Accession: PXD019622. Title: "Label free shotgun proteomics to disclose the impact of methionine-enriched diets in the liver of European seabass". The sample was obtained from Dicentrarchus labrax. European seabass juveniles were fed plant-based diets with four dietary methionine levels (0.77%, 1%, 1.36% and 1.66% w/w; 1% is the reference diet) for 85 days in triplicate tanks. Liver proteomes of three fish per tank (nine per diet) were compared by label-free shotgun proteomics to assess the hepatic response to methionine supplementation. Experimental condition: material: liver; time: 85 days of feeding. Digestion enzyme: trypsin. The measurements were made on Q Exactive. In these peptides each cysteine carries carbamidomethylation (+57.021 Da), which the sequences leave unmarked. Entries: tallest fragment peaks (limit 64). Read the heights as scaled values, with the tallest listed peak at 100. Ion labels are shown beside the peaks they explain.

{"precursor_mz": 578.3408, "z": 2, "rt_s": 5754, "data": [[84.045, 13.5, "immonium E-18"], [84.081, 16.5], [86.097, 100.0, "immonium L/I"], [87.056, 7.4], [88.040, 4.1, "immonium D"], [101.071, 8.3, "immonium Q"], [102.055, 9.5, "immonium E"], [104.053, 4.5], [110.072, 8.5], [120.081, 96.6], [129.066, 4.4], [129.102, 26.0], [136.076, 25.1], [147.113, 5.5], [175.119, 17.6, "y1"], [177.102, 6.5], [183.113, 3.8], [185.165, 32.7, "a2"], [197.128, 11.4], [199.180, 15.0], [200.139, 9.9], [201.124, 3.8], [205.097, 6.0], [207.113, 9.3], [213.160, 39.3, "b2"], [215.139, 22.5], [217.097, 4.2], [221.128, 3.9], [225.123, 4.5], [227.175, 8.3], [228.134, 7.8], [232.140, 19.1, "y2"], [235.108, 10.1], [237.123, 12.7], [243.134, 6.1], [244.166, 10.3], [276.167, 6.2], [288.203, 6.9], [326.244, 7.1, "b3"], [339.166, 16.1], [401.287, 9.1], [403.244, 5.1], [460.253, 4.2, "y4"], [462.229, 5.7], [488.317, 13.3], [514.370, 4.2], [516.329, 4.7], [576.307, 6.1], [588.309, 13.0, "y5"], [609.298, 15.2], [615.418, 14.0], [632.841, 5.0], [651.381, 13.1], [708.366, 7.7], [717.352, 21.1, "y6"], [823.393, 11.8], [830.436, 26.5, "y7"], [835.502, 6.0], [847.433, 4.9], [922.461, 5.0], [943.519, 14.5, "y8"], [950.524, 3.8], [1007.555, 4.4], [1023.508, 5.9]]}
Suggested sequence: VLILEQLDGR
Chance of being right: 99%
Modifications: none
Intensity explained: 39%
Measured neutral mass: 1154.667 Da
Further peaks fit a co-eluting peptide: FSVDVFGETR (2+), giving b2 235.108, y2 276.167, y4 462.229, y5 609.298, y6 708.366, y7 823.393, y8 922.461